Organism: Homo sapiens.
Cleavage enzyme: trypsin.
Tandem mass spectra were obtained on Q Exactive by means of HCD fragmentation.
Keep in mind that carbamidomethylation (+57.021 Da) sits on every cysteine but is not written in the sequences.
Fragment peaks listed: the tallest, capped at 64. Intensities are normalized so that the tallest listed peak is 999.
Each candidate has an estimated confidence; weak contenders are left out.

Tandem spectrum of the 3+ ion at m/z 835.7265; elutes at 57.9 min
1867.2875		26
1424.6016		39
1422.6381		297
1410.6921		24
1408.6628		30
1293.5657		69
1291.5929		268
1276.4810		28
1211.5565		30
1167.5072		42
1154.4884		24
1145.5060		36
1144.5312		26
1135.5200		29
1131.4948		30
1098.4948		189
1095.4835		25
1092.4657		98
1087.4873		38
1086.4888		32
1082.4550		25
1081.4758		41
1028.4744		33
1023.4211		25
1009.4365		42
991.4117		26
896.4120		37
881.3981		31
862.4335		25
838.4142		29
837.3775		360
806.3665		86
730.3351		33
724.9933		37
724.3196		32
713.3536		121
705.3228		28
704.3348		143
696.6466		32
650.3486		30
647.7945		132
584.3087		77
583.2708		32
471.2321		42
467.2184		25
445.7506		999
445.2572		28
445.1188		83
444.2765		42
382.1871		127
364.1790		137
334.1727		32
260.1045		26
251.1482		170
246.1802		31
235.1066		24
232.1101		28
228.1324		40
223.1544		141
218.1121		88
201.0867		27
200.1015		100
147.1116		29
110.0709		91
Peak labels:
immonium H	110.0709
y(2)-H2O	200.1015
y(2)-NH3	201.0867
y(2)	218.1121
b(2)	235.1066
b(3)	334.1727
SHEL internal	467.2184
b(4)	471.2321
b(10)++	583.2708
b(5)	584.3087
b(11)++	647.7945
b(12)++	704.3348
b(6)	713.3536
y(13)-H2O++	730.3351
y(18)-NH3++	1009.4365
b(9)	1028.4744
y(10)-NH3	1081.4758
y(19)++	1086.4888
y(10)	1098.4948
b(20)-H2O++	1135.5200
b(20)++	1144.5312
y(11)	1211.5565
Best candidate: SFVHLEPMSHELPCGHTQTVQA
Certainty: 90%
Lower-ranked matches: none found
Chemical formula: C108H165N31O34S2
Precursor mass error: +0.0 ppm
Share of listed intensity explained: 27%
Cleavages seen: 10 of 21
Protein's organism: Homo sapiens
Order taken from the database: S1-F2, P7-S9, P13-V20, Q21-A22